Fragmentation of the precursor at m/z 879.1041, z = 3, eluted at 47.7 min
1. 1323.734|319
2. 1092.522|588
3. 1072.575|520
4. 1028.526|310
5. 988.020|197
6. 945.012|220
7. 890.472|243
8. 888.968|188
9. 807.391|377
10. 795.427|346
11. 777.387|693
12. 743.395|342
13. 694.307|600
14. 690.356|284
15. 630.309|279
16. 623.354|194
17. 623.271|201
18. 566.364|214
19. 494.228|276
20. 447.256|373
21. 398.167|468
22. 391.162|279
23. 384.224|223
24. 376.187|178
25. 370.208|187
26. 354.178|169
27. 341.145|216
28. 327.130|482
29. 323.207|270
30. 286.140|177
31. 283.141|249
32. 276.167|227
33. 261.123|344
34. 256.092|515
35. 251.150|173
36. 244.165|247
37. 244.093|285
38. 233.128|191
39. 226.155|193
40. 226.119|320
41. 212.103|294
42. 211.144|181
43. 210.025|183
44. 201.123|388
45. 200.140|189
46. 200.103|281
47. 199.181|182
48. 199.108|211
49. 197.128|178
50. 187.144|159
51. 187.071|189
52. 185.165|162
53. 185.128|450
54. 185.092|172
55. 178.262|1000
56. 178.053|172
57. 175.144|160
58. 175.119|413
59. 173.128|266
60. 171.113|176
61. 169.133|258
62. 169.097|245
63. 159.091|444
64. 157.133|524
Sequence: AIAQVGTISANSDNSIGDIIAEAM(ox)EK as its M+1 isotope
Probability: 0.90
Next best: n/a
Mods: oxidation on M24
Share of listed intensity explained: 23%
Bond coverage: 7 of 25
Ions assigned: a2 157.13, b2 185.13, b4 384.22, y4 494.23, y5 623.27, b7-H2O 623.35, y6-CH4SO 630.31, y6 694.31, y7-CH4SO 743.40, y7 807.39, y10-CH4SO 1028.53, y10 1092.52

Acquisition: Digestion protease: trypsin. Fragment spectra were generated by HCD and measured on Orbitrap Fusion Lumos.